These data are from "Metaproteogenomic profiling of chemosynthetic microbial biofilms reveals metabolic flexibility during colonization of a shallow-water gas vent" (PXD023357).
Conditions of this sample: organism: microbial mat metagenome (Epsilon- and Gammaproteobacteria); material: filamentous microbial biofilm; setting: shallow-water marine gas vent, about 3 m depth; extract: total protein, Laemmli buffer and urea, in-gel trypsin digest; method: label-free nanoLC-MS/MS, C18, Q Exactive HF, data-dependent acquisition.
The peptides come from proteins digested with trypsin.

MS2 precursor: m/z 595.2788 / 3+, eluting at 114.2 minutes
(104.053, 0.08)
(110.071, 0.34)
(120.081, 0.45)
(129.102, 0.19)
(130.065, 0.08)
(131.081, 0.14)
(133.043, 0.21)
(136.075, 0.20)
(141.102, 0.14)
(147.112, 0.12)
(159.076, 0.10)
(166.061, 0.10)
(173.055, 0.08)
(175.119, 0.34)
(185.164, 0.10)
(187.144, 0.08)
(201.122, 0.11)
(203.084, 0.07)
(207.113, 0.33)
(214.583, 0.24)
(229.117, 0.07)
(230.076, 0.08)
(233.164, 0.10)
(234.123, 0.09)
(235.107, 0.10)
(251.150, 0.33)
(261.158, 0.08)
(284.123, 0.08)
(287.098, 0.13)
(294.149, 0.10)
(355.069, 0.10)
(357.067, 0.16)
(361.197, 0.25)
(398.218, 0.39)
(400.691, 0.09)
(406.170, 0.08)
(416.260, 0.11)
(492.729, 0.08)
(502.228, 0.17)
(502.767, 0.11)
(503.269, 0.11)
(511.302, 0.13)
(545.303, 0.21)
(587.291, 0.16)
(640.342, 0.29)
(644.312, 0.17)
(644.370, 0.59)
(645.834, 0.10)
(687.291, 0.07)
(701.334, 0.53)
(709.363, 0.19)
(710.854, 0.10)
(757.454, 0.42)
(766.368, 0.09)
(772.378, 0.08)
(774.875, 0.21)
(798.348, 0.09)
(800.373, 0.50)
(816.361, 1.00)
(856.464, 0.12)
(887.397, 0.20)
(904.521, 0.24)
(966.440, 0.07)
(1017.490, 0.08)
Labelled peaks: 110.071 (imm(H)), 120.081 (imm(F)), 133.043 (imm(C(cam))), 173.055 (N[+0.9840]G internal), 175.119 (y1), 230.076 (N[+0.9840]GG internal), 233.164 (FL-CO internal), 251.150 (b2), 261.158 (FL internal), 284.123 (PAN[+0.9840] internal), 294.149 (y4²⁺), 361.197 (y2), 398.218 (b3), 400.691 (b6²⁺), 492.729 (y9²⁺), 511.302 (b4), 587.291 (y4), 640.342 (b5), 644.312 (y5), 701.334 (y6), 772.378 (a6), 798.348 (y7-H2O), 800.373 (b6), 816.361 (y7), 887.397 (y8), 966.440 (y9-H2O)
Possible identities:
1) IHFLEC[+57.0215]PAN[+0.9840]GGPEWR, 99%
Mods: carbamidomethylation on C6 and deamidation on N9
Elemental formula: C80H114N22O23S
Calculated monoisotopic mass: 1782.8148 Da
Matched intensity: 52%
Bonds covered: 12 of 14
Observed mass: 1782.815 Da
Stretches of unproven order: I1-H2, P12-E13